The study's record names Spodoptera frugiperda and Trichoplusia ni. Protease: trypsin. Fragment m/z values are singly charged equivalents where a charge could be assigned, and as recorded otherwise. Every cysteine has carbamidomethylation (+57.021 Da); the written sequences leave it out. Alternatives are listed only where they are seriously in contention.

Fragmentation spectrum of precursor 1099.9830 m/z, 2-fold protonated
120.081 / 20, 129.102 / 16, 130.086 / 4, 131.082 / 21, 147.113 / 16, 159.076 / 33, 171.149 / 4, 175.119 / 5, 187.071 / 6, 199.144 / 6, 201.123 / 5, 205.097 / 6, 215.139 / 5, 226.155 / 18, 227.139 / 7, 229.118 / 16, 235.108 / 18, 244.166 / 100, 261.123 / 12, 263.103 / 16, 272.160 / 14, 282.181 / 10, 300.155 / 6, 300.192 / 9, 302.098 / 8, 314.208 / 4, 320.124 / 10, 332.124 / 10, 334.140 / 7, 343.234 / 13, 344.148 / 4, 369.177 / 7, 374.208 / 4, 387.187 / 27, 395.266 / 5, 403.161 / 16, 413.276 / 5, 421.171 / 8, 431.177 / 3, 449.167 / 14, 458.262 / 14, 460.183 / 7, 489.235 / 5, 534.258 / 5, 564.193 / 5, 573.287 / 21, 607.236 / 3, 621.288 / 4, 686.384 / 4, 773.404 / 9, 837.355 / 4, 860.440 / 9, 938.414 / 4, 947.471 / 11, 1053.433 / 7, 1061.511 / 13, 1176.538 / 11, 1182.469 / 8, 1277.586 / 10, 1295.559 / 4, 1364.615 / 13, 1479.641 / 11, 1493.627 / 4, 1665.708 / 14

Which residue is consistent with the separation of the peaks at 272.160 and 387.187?
The gap comes to 115.027. The residue that fits is aspartate (D), residue mass 115.027.

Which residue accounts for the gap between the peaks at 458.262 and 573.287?
The distance between the peaks is 115.025, which fits the residue mass of aspartate (D), 115.027.

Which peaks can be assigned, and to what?
y2 at 244.166, b2 at 159.076, b4 at 387.187, y5 at 573.287, a2 at 131.082, F immonium at 120.081, int DF-CO at 235.108, y2-H2O at 226.155, int ID at 229.118, y1 at 147.113, int DF at 263.103, y1-H2O at 129.102, int DFGE at 449.167, y16 at 1665.708, b3 at 272.160, y4 at 458.262, y3 at 343.234, y10 at 1061.511, y13 at 1364.615, y9 at 947.471, y11 at 1176.538, y14 at 1479.641, y12 at 1277.586, int DFG at 320.124, y8 at 860.440, y7 at 773.404, int GED at 302.098, int FGE at 334.140, b4-H2O at 369.177, y2-NH3 at 227.139, int AID at 300.155, int GE at 187.071, int FG at 205.097, int SI at 201.123, b5 at 534.258, y1-NH3 at 130.086, int IDD at 344.148, int SIDD at 431.177

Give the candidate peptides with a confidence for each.
SAIDFGEDSTDNSSSIDDVPK
Chance of being right: 0.99